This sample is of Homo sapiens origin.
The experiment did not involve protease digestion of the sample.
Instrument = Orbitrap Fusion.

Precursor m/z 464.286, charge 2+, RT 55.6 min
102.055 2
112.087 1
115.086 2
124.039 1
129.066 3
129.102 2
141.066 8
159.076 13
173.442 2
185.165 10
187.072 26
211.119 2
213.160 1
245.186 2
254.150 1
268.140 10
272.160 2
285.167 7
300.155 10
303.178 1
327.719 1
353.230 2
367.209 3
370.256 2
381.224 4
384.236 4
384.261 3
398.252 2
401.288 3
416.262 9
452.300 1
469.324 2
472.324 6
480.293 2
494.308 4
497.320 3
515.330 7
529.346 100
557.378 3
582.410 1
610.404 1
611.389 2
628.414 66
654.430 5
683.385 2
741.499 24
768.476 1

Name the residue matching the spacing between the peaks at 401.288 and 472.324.
They sit 71.036 apart, and that matches alanine (A) (residue mass 71.037).

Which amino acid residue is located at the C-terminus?
Leucine or isoleucine [L/I].

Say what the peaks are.
y2+ 245.186
y3+ 401.288
y4+ 472.324
y5+ 529.346
y6+ 628.414
y7+ 741.499
b2+ 187.072
b3+ 300.155
b7+ 683.385
y3-NH3+ 384.261
y6-NH3+ 611.389
a2+ 159.076
a3+ 272.160
int. GA 129.066
int. LV-CO 185.165
int. LV 213.160
int. GAR 285.167
int. VGAR 384.236
int. GARL 398.252
immonium E 102.055
immonium R-NH3 112.087

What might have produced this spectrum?
1. GELVGARLI	0.98

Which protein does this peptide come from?
Nucleolar protein 58 (NOP58, Q9Y2X3), residues 291 to 299.

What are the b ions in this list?
b2, b3 and b7.

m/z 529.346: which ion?
At m/z 529.346 the ion is y5+, which denotes the last 5 residues (GARLI), charge 1+.

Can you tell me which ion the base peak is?
You are looking at y5+ at m/z 529.346, which corresponds to the last 5 residues (GARLI), charge 1+.